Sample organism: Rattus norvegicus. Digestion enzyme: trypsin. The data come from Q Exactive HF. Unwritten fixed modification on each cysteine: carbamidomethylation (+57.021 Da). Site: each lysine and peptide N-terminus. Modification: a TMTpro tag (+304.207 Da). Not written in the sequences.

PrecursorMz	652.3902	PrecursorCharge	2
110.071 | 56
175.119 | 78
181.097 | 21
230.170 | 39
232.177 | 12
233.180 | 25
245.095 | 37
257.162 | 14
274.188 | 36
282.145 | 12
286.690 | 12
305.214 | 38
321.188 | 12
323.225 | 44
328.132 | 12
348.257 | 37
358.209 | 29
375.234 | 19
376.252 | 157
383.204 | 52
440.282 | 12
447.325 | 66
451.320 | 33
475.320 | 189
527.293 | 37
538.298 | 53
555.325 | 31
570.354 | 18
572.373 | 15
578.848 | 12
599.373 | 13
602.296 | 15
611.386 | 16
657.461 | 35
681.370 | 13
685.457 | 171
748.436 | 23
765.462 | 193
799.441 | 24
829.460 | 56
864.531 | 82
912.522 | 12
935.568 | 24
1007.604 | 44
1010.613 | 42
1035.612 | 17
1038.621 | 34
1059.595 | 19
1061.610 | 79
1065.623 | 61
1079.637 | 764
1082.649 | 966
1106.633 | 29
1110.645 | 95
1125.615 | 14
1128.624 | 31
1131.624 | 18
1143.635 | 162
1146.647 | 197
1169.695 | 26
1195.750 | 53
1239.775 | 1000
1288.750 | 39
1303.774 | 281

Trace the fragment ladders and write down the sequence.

For the precursor at m/z 652.3902 in charge state 2+, the neutral mass is 1302.766 Da.

y-ion series, C-terminus onward, starting at 19.018 (water plus a proton):
y1 175.119: +156.101 = R
y2 274.188: +99.069 = V
y3 375.234: +101.046 = T
y ion 829.460: +454.226 = an unassigned stretch
What remains between the final y ion and the whole peptide (MH+)? 474.31 = a gap, perhaps A + V, or G + L/I, after taking off the terminal +304.21

The b ladder begins at 1.007 (a proton) and is read from the N-terminus:
b1 376.252: +375.245 = A with the terminal +304.21
b2 475.320: +99.068 = V
b3 572.373: +97.053 = P
b4 685.457: +113.084 = L/I

From b 685.457, y 375.234 and the neutral mass: 244.09 = a gap, perhaps D + E, or M(+15.99) + P

So far the sequence reads AVPL(244.09 Da)TVR, with masses in place of the unread parts. L is written for L/I.

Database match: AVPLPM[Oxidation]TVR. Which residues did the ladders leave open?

244.09: PM[Oxidation], 244.088 by calculation
Peptide mass: 1302.765 Da (calculated).

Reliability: near certain
Ions assigned:
175.119 y1
257.162 y2-NH3
274.188 y2
305.214 intact tag
348.257 a1
358.209 y3-NH3
375.234 y3
376.252 b1
447.325 a2
475.320 b2
555.325 y5-CH4SO
572.373 b3
602.296 y5-NH3
657.461 a4
685.457 b4
765.462 y7-CH4SO
829.460 y7
864.531 y8-CH4SO
1303.774 p